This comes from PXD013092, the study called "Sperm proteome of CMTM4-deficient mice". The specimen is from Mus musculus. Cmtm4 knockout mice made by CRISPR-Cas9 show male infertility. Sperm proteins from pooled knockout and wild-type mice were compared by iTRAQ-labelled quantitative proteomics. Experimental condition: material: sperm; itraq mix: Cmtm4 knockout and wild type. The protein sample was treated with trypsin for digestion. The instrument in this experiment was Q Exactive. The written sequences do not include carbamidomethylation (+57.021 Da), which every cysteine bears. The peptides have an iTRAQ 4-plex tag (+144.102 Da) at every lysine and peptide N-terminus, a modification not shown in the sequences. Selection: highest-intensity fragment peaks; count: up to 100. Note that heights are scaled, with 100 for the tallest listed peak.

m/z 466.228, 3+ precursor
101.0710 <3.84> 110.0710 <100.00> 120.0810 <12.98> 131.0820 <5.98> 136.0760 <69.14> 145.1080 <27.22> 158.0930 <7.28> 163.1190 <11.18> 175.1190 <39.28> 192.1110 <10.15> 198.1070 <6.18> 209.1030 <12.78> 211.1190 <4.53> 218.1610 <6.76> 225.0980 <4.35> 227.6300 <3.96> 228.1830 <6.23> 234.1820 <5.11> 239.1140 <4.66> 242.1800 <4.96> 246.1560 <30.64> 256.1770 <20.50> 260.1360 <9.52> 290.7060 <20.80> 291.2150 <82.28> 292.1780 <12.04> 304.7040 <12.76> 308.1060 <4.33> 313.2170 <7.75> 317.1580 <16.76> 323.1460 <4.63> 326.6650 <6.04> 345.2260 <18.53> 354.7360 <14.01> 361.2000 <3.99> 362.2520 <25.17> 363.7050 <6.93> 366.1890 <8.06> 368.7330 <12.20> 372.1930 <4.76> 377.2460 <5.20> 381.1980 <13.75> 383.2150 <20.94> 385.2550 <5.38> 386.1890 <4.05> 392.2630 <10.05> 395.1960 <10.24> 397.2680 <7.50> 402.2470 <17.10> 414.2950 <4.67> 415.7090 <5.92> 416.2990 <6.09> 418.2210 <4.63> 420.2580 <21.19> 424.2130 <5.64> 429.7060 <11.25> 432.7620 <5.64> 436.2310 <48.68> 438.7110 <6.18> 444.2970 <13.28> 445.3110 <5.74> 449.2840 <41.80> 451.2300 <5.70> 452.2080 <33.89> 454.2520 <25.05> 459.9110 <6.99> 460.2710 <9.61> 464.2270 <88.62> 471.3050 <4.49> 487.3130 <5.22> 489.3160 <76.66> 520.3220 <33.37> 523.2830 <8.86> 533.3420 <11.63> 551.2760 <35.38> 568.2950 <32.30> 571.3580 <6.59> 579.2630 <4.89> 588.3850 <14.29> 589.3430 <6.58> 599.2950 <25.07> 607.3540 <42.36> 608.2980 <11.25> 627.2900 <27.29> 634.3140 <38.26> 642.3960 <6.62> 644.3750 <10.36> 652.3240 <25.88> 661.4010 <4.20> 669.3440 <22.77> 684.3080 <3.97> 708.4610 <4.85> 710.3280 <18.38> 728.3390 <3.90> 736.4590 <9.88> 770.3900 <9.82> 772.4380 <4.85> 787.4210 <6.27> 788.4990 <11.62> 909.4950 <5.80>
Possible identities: {"N[+0.9840]GFYTTNAHAR": "99%"}
Monoisotopic mass: 1395.6653 Da
Cleavages seen: 10 of 10
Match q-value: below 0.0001
Protein: N-acetylgalactosamine-6-sulfatase (Galns, Q571E4)
Position in protein: 92-102
Protein's organism: Mus musculus
Assigned peaks: 110.0710: H immonium, 464.2270: b3, 136.0760: Y immonium, 436.2310: a3, 175.1190: y1, 568.2950: y5, 246.1560: y2, 627.2900: b4, 145.1080: intact tag, 599.2950: a4, 454.2520: y4, 669.3440: y6, 383.2150: y3, 710.3280: b5-H2O, 317.1580: b2, 120.0810: F immonium, 209.1030: AH internal, 192.1110: y3^2, 770.3900: y7, 260.1360: b1, 366.1890: y3-NH3, 158.0930: y1-NH3, 326.6650: y6-NH3^2, 323.1460: NAH internal, 227.6300: y4^2, 728.3390: b5